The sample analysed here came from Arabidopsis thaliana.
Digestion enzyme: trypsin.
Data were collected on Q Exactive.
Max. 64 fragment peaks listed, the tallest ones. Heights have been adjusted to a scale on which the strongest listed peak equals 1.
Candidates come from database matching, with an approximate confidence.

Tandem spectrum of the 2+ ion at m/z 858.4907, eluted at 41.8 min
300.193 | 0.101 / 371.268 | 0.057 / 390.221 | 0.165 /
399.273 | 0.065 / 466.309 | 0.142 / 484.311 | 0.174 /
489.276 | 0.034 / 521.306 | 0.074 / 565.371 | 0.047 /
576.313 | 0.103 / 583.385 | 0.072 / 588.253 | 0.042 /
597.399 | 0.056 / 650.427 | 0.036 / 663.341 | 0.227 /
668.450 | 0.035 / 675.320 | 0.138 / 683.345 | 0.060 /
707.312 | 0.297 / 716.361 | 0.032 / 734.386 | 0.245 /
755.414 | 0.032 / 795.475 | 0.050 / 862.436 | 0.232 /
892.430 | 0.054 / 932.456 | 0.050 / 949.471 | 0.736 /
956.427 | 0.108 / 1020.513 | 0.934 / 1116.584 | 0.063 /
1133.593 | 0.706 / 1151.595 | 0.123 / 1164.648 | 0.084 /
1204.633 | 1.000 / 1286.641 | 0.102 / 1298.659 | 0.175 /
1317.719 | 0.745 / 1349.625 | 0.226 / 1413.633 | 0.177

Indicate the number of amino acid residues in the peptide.
17 amino acid residues.

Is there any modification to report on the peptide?
None.

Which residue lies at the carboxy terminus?
Arginine, R.

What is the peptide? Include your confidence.
VSLVLALASQASSVSQR
Estimated confidence: 0.99
Next best: none

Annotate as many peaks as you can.
489.276 y4
576.313 y5
663.341 y6
734.386 y7
862.436 y8
949.471 y9
1020.513 y10
1133.593 y11
1204.633 y12
1317.719 y13
300.193 b3
583.385 b6
716.361 y7-H2O
932.456 y9-NH3
1116.584 y11-NH3
565.371 b6-H2O

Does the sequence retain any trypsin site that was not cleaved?
Zero missed sites.

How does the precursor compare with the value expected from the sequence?
By calculation the m/z is 858.4862, which means an error of +5.3 ppm.

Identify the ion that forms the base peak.
m/z 1204.633 = y12; the last 12 residues (ALASQASSVSQR), charge 1+.